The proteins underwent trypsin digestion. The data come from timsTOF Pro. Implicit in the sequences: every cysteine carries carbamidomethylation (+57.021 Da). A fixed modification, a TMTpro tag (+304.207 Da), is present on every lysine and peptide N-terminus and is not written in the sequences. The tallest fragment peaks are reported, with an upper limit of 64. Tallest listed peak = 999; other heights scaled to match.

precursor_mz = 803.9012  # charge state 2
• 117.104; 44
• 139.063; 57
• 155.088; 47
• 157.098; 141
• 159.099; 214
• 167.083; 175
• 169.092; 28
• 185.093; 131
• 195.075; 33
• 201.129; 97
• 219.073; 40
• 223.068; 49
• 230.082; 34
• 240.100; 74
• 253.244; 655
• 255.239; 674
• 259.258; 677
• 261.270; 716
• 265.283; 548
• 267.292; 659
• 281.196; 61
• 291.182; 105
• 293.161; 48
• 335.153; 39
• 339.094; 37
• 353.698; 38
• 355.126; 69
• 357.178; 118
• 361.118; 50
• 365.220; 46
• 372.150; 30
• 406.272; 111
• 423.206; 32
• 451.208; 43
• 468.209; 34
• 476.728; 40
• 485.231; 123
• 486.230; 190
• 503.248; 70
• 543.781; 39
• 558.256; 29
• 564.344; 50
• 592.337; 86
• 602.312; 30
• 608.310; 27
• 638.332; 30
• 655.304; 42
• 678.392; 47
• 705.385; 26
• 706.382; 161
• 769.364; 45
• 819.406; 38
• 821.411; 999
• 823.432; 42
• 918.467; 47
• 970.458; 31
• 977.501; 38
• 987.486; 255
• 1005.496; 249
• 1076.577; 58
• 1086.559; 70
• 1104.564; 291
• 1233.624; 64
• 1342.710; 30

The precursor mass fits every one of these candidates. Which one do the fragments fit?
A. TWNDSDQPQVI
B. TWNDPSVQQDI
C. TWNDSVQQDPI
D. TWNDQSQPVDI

Result: B, TWNDPSVQQDI.

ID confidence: high, 99%
Fragment matches:
  503.248 y4
  602.312 y5
  592.337 b2
  706.382 b3
  821.411 b4
  918.467 b5
  1005.496 b6
  1104.564 b7
  357.178 y3-H2O
  485.231 y4-H2O
  769.364 y7-NH3
  987.486 b6-H2O
  1086.559 b7-H2O
  564.344 a2
  678.392 a3
  977.501 a6
  372.150 internal QQD
  655.304 internal PSVQQD